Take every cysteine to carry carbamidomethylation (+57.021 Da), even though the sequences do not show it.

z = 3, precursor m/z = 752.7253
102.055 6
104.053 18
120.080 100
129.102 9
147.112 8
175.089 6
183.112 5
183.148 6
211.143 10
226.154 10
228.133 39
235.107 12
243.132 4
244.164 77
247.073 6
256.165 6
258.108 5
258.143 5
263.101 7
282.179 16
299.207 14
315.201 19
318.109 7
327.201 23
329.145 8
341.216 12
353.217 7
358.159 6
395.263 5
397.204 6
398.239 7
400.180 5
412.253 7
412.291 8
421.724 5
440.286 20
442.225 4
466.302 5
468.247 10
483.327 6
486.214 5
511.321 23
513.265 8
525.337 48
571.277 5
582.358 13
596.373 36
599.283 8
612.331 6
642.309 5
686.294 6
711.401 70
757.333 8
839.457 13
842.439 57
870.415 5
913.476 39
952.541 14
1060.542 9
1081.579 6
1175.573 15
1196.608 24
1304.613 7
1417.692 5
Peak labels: imm E = 102.055, imm M = 104.053, imm F = 120.080, y1-H2O+ = 129.102, y1+ = 147.112, int(PL-CO) = 183.148, int(PL) = 211.143, y2-H2O+ = 226.154, b3+ = 228.133, int(DF-CO) = 235.107, int(LE) = 243.132, y2+ = 244.164, int(MD) = 247.073, int(GVV) = 256.165, int(EQ) = 258.108, int(DF) = 263.101, int(APL) = 282.179, a4+ = 299.207, y3+ = 315.201, int(AMD) = 318.109, b4+ = 327.201, int(AEQ) = 329.145, int(APLA) = 353.217, int(LED) = 358.159, int(DAPL) = 397.204, int(AAEQ) = 400.180, a5+ = 412.291, y8++ = 421.724, b5+ = 440.286, int(AEQL) = 442.225, a6+ = 483.327, int(QLED) = 486.214, b6+ = 511.321, y5+ = 525.337, b7+ = 582.358, y6+ = 596.373, b8+ = 711.401, b9+ = 839.457, y8+ = 842.439, y9+ = 913.476, b10+ = 952.541, y10+ = 1060.542, b11+ = 1081.579, y11+ = 1175.573, b12+ = 1196.608, y12+ = 1304.613, y13+ = 1417.692
Best match: AGVVLAAEQLEDFAMDAPLAPK [near certain, 99%]
Chemical formula: C101H162N24O32S; Precursor mass error: +1.5 ppm; Share of listed intensity explained: 89%; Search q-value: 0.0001; Species: Marchantia polymorpha; Measured neutral mass: 2255.154 Da; Order not shown by the fragments: A1-V3, M15-D16, P18-L19

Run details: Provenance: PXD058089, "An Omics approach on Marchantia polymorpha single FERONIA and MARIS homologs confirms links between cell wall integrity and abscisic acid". The sample comes from Marchantia polymorpha. Experimental condition: run type: fraction series; material: thallus with rhizoids; pooled conditions: Tak-1, Tak-2, Mpfer-1, Mpmri-1; extract: strong cation exchange fractionation; fraction: SCX fraction 7. Proteolysis: trypsin. Fragmentation by HCD; spectra measured on Q Exactive Plus.